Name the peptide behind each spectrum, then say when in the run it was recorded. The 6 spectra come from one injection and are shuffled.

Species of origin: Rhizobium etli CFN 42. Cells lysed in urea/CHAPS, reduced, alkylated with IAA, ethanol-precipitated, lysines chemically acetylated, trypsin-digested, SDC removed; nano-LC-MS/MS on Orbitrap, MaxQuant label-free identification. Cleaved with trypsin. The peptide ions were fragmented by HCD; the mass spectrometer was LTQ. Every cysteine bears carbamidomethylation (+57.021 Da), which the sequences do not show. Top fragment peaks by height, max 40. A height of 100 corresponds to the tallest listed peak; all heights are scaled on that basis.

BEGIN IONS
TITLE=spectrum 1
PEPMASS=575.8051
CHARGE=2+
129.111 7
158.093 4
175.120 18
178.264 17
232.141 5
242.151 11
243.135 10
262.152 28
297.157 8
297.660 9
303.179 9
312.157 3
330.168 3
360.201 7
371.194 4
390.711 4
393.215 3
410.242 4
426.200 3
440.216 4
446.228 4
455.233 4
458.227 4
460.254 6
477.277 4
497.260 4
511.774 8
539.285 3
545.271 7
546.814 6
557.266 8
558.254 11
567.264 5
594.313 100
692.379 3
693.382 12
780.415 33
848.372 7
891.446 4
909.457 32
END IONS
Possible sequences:
#1 GAIESVPHGQR [firm]
What each peak is: y1 (175.120) | y2 (303.179) | y3 (360.201) | y4 (497.260) | y5 (594.313) | y5 2+ (297.660) | y6 (693.382) | y7 (780.415) | y7 2+ (390.711) | y8 (909.457) | y8 2+ (455.233) | y9 2+ (511.774) | b3 (242.151) | b4 (371.194) | b5 (458.227) | y1-NH3 (158.093) | y8-H2O (891.446) | y8-H2O 2+ (446.228) | b5-H2O (440.216) | b6-H2O (539.285) | int IE (243.135) | int IES-H2O (312.157) | int IES (330.168)
RT (min): 35.2

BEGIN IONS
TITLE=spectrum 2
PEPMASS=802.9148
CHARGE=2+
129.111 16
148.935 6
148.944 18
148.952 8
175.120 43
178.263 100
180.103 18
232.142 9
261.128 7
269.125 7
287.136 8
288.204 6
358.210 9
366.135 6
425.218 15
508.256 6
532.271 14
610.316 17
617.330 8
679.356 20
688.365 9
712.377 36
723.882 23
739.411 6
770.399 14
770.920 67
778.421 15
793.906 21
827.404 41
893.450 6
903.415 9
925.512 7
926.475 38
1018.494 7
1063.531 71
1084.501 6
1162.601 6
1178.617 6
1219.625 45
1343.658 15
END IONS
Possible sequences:
#1 SAAGVGVHVDGTELHR [firm]
What each peak is: y1 (175.120) | y6 (712.377) | y7 (827.404) | y8 (926.475) | y9 (1063.531) | y9 2+ (532.271) | y10 (1162.601) | y11 (1219.625) | y11 2+ (610.316) | y13 2+ (688.365) | y14 2+ (723.882) | b4 (287.136) | b8 (679.356) | b9 (778.421) | b10 (893.450) | b4-H2O (269.125) | b6-H2O (425.218) | precursor-H2O 2+ (793.906)
RT (min): 56.9

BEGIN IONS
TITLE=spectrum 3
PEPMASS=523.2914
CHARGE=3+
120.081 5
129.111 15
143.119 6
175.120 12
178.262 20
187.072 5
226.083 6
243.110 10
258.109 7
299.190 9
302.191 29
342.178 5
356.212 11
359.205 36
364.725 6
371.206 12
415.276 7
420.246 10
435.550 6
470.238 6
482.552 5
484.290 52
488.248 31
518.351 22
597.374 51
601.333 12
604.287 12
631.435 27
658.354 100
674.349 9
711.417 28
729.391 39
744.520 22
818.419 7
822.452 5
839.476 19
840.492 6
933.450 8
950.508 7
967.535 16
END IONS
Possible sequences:
#1 RVDLLNQAGIEPSR [firm]
What each peak is: y1 (175.120) | y3 (359.205) | y4 (488.248) | y5 (601.333) | y6 (658.354) | y7 (729.391) | b3 (371.206) | b4 (484.290) | b5 (597.374) | b5 2+ (299.190) | b6 (711.417) | b6 2+ (356.212) | b7 (839.476) | b7 2+ (420.246) | b9 (967.535) | y3-NH3 (342.178) | y4-H2O (470.238) | b7-NH3 (822.452) | b9-NH3 (950.508) | int NQ (243.110)
RT (min): 91.9

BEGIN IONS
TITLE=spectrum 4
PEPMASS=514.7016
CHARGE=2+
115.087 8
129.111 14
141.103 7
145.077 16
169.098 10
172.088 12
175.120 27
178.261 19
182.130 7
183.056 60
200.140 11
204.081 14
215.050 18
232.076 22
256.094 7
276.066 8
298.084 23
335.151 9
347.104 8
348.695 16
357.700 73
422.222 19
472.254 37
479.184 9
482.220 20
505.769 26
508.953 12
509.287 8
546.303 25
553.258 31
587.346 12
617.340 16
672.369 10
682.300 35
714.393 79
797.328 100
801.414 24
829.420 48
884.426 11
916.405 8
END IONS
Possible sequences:
#1 ACDEAFCR [firm]
What each peak is: y1 (175.120) | y2 (335.151) | y3 (482.220) | y4 (553.258) | y5 (682.300) | y6 (797.328) | y7 2+ (479.184) | b2 (232.076) | b3 (347.104) | a2 (204.081)
RT (min): 39.2

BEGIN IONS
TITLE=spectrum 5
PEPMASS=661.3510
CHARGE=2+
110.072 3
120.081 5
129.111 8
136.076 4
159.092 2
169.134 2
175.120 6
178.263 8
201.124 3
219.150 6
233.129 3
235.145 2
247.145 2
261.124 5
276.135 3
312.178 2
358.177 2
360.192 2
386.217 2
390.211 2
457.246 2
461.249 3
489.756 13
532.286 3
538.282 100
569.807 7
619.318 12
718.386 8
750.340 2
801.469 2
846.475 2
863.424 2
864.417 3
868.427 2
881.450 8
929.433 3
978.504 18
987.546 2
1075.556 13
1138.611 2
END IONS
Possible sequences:
#1 FVPPYVSAAGSAR [firm]
What each peak is: y1 (175.120) | y4 (390.211) | y5 (461.249) | y6 (532.286) | y7 (619.318) | y8 (718.386) | y9 (881.450) | y10 (978.504) | y10 2+ (489.756) | y11 (1075.556) | y11 2+ (538.282) | b2 (247.145) | y9-NH3 (864.417) | a2 (219.150) | int PY-CO (233.129) | int PY (261.124) | int PPY (358.177) | int PYV (360.192) | int VPPY (457.246) | F immonium (120.081) | Y immonium (136.076)
RT (min): 95.8

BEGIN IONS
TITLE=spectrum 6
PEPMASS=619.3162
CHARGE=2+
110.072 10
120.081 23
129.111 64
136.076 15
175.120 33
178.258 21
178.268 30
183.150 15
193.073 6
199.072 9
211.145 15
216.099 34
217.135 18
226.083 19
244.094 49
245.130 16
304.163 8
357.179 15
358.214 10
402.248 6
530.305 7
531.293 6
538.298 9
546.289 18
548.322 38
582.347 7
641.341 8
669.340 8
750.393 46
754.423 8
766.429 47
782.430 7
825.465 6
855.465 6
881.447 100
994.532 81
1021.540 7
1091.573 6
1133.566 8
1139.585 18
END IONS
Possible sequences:
#1 NELDFAPLYR [firm]
What each peak is: y1 (175.120) | y4 (548.322) | y6 (766.429) | y8 (994.532) | b2 (244.094) | b3 (357.179) | y4-NH3 (531.293) | b2-H2O (226.083) | a2 (216.099) | int PL-CO (183.150) | int PL (211.145) | F immonium (120.081) | Y immonium (136.076)
RT (min): 132.6